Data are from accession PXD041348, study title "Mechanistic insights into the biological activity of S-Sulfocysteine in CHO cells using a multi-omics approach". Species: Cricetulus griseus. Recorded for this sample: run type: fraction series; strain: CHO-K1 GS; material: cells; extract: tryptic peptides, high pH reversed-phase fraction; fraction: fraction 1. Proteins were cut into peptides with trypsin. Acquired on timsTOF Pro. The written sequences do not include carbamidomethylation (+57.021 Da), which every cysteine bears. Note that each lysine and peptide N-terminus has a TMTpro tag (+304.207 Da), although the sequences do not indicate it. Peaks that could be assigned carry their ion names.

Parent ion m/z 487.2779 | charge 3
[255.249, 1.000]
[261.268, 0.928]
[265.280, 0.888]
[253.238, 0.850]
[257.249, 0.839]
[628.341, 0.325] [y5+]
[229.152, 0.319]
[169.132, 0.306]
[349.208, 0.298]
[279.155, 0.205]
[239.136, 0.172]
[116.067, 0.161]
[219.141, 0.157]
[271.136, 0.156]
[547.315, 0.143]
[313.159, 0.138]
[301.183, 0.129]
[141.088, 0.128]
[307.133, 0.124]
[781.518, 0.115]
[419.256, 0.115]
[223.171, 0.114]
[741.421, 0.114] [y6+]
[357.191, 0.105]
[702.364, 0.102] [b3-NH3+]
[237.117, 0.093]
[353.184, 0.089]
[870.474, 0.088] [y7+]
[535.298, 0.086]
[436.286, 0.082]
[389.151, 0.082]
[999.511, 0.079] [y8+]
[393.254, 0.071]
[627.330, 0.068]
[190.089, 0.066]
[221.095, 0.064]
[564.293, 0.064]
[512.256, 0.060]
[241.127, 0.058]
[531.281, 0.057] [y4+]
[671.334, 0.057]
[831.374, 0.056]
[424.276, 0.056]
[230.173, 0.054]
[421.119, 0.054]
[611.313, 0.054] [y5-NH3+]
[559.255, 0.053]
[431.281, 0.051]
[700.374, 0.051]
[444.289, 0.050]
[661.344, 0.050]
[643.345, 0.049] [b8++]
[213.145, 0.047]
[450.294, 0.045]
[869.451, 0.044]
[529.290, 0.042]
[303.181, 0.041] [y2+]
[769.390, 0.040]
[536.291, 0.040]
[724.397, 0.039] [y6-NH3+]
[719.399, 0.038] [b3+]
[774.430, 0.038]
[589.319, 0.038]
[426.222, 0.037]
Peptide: REELPVEQR - very likely
PTMs: only the fixed ones | Theoretical neutral mass: 1458.8115 Da | Cleavages seen: 7 of 8 | Neutral mass: 1458.812 Da | Residues whose order the peaks leave open: V6-E7